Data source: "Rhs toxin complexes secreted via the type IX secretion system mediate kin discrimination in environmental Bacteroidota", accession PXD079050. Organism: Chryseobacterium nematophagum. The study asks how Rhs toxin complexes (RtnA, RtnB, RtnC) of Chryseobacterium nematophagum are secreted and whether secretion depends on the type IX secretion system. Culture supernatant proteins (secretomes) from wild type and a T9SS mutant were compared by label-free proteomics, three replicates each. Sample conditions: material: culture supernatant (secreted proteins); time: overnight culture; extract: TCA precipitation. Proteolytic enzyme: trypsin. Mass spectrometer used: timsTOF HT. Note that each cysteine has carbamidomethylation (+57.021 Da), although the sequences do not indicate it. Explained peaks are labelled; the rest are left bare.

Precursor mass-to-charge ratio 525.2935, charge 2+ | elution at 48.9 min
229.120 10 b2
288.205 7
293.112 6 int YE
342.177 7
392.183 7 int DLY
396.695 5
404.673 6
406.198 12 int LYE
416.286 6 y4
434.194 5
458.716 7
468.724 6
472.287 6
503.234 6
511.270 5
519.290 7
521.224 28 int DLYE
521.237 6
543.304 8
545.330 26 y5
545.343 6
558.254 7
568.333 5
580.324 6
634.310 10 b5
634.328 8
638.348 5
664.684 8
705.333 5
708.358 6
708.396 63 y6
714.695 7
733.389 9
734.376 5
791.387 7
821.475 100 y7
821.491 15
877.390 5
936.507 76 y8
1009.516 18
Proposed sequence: IDLYELVGK (90%)
Modified residues: none | Elemental formula: C49H80N10O15 | Mass error: -7.6 ppm | Intensity explained: 63% | Backbone bonds with an ion: 5 of 8 | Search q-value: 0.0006 | Residues the ladder does not order: L6-K9